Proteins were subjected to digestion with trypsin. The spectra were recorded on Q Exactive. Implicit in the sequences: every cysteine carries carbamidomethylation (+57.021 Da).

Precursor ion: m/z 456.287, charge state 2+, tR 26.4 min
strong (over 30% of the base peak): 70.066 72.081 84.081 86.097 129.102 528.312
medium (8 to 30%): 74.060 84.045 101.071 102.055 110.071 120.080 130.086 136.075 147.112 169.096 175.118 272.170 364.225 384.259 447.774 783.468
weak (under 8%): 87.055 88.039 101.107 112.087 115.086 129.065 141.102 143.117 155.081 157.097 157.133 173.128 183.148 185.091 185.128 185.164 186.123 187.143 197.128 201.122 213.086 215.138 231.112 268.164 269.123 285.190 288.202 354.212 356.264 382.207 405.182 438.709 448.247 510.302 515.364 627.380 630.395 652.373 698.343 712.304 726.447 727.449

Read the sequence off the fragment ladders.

Neutral mass 910.559 Da (precursor m/z 456.287, 2+).

For the y series, read from the C-terminus and start from water plus a proton (19.018):
y1 147.112: +128.094 = K
y(n) 528.312: +381.200 = an unresolved gap
y(n) 627.380: +99.068 = V
y(n) 726.447: +99.067 = V
y(n) 783.468: +57.021 = G
The gap from the last y ion to the whole peptide (MH+) is 128.10, which corresponds to K

b ladder as read from the N-terminus, with a proton (1.007) as the base:
b2 186.123: +185.116 = a gap that fits G + K (order open)
b3 285.190: +99.067 = V
b4 384.259: +99.069 = V
b(n) 652.373: +268.114 = a gap that fits H + M (order open)
MH+ minus water minus the last b ion: 241.18 = a gap that fits K + L/I (order open)

Joining the ladders at b 652.373 and y 147.112: 113.09 = L/I

Combined: KGVV[gap 268.114]LK. These steps give only the mass of each gap. Mass does not tell L from I, so L stands for either.

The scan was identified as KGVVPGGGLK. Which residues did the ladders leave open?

268.114: PGGG, 268.117 by calculation
Calculated mass 910.560 Da; observed 910.559 Da.

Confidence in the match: 99%
Peak assignments:
mz,ion
70.066,immonium P
72.081,immonium V
84.081,immonium K-NH3
86.097,immonium L/I
101.107,a(1)
129.102,y(1)-H2O
130.086,y(1)-NH3
147.112,y(1)
155.081,internal PG
157.097,internal GV
169.096,b(2)-NH3
186.123,b(2)
197.128,internal VP
268.164,b(3)-NH3
269.123,internal PGGG
285.190,b(3)
356.264,a(4)
382.207,internal PGGGL
384.259,b(4)
447.774,precursor-NH3 2+
528.312,y(6)
627.380,y(7)
652.373,b(8)
726.447,y(8)
783.468,y(9)